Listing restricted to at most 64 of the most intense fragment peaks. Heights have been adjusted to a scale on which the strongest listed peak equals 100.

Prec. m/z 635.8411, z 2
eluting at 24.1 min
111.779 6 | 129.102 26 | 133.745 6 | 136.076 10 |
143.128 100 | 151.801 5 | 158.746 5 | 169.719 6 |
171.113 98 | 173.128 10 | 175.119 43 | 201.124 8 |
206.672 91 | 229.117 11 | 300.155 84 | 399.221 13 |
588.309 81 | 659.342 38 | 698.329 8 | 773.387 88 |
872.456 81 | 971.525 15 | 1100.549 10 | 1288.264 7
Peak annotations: 171.113 b2 | 773.387 y8 | 300.155 b3 | 872.456 y9 | 588.309 y6 | 175.119 y1 | 659.342 y7 | 971.525 y10 | 399.221 b4 | 229.117 EV internal | 201.124 EV-CO internal
Peptide candidates:
#1 GIEVVNAPAASSR | almost certain, 99%
Elemental formula: C53H91N17O19; Calculated monoisotopic mass: 1269.6677 Da; Precursor mass error: -0.1 ppm; Matched intensity: 66%; Backbone bonds with an ion: 7 of 12; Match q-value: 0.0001; Protein match: Phosphoglycerate dehydrogenase (PF1394, Q8U135); Residues: 86-98; Observed mass: 1269.668 Da; Order not fixed by the main ion series: G1-I2, P8-S12

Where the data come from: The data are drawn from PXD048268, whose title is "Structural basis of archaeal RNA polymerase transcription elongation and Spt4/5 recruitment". Biological source: Pyrococcus furiosus. Conditions of this sample: material: His-tag affinity eluate from cell lysate; genotype: His-tagged rpoD (RNA polymerase subunit D); treatment: pulldown bait: His-tagged RNA polymerase; time: 12 hours growth; medium: half-strength SME with yeast extract, peptone, pyruvate; setting: 95 °C, anaerobic. Protease for the digest: trypsin. Which instrument? Q Exactive HF.